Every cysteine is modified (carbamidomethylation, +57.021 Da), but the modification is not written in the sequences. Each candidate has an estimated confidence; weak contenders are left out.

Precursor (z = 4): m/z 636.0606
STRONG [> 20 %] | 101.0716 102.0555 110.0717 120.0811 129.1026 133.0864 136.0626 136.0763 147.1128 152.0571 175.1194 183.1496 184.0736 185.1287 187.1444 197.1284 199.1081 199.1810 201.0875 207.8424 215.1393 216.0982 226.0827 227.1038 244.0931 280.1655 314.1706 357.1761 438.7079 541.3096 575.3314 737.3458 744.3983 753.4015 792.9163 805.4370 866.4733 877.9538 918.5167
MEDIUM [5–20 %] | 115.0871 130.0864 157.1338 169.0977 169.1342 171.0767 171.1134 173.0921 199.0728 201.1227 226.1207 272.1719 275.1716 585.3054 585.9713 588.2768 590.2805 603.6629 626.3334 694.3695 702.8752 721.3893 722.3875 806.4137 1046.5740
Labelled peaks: none made
Peptide candidates: none found

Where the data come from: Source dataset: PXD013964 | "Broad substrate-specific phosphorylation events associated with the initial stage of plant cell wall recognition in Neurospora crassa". The sample under study is from Neurospora crassa. Sample conditions: strain: FGSC 2489; genotype: wild type; medium: Vogel's salts, pre-grown on 2% sucrose; treatment: D-xylose; dose: 2 mM; time: 2 minute; extract: IMAC phosphopeptide enrichment. Note that the instrument was Q Exactive.